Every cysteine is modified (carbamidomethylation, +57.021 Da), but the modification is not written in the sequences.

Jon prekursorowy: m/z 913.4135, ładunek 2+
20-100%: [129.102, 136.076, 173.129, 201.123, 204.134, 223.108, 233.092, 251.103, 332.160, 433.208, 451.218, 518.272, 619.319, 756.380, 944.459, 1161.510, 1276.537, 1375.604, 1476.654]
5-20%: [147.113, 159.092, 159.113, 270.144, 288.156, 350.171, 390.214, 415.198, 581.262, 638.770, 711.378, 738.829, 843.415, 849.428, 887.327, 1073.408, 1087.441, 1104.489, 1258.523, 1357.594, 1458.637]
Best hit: YSVTVDGCTSHTGAWGK
Confidence: 99%
Not ruled out: none
Modified residues: only the fixed ones | Theoretical neutral mass: 1824.8101 Da | Error: +1.3 ppm | Protein match: Collagen alpha-1(I) chain (COL1A1, P02452) | Protein positions: 1408-1424 | Organism: Homo sapiens | Order not shown by the fragments: Y1-S2, G13-A14
Assignments:
m/z 147.113: y1
m/z 204.134: y2
m/z 390.214: y3
m/z 518.272: y5
m/z 619.319: y6
m/z 756.380: y7
m/z 843.415: y8
m/z 944.459: y9
m/z 1104.489: y10
m/z 1161.510: y11
m/z 581.262: y11^2
m/z 1276.537: y12
m/z 638.770: y12^2
m/z 1375.604: y13
m/z 1476.654: y14
m/z 738.829: y14^2
m/z 251.103: b2
m/z 350.171: b3
m/z 451.218: b4
m/z 129.102: y1-H2O
m/z 1258.523: y12-H2O
m/z 1357.594: y13-H2O
m/z 1458.637: y14-H2O
m/z 233.092: b2-H2O
m/z 332.160: b3-H2O
m/z 433.208: b4-H2O
m/z 223.108: a2
m/z 173.129: VT-CO internal
m/z 201.123: VT internal
m/z 270.144: SVT-H2O internal
m/z 288.156: SVT internal
m/z 136.076: imm Y
m/z 159.092: imm W

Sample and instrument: The sample was sourced from Homo sapiens. Recorded for this sample: clinical group: histologically normal; time: fetal; material: gut; extract: basic reversed-phase peptide fractionation; method: basic reversed-phase fractionation, LTQ Orbitrap Elite; fraction: 07. Tandem mass spectra were obtained by HCD.